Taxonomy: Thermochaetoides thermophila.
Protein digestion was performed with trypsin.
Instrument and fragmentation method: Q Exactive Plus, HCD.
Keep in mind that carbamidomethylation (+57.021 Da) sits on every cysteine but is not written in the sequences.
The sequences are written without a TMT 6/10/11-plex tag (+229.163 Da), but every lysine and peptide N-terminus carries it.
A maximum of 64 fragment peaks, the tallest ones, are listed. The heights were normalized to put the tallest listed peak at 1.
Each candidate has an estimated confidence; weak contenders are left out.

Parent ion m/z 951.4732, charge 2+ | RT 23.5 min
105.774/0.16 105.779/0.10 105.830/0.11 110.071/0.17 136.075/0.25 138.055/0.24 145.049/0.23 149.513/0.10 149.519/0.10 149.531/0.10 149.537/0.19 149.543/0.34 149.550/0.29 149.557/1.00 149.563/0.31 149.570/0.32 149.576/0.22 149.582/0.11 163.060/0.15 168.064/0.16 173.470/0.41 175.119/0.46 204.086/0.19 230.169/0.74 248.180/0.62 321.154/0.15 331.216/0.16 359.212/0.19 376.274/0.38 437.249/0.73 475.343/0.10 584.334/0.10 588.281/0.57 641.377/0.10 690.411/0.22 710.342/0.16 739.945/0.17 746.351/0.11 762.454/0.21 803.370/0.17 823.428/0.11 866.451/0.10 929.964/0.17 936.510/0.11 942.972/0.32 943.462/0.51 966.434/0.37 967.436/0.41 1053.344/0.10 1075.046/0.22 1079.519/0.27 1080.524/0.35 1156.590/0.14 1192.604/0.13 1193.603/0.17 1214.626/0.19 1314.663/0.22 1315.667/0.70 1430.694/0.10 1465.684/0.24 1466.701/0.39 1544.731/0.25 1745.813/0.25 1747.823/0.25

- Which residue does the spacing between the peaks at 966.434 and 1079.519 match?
  The difference is 113.085, which corresponds to leucine or isoleucine (L/I), residue mass 113.084.

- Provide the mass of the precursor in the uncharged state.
  1900.932 Da, calculated as (m/z − 1.00728) × 2.

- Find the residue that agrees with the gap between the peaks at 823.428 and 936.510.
  The distance between the peaks is 113.082, which fits the residue mass of leucine or isoleucine (L/I), 113.084.

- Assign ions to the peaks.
  230.169  whole tag
437.249  y3
588.281  b3
175.119  y1
967.436  b7 M+1
966.434  b7
1080.524  b8 M+1
1079.519  b8
136.075  imm. Y
1465.684  b12
1314.663  y12
359.212  b1
803.370  b6
1193.603  b9 M+1
331.216  a1
710.342  y6
321.154  y2-NH3
1156.590  y10
1192.604  b9
936.510  y8
746.351  b5
823.428  y7

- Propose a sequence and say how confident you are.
  1. ENDTGGYLISADVYR | 99%

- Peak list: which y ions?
  y1, y3, y6, y7, y8, y10 and y12.

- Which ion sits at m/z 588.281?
  The signal at m/z 588.281 corresponds to b3, namely the first 3 residues (END), charge 1+.

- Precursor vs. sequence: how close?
  Calculated m/z: 951.4758; error: -2.7 ppm.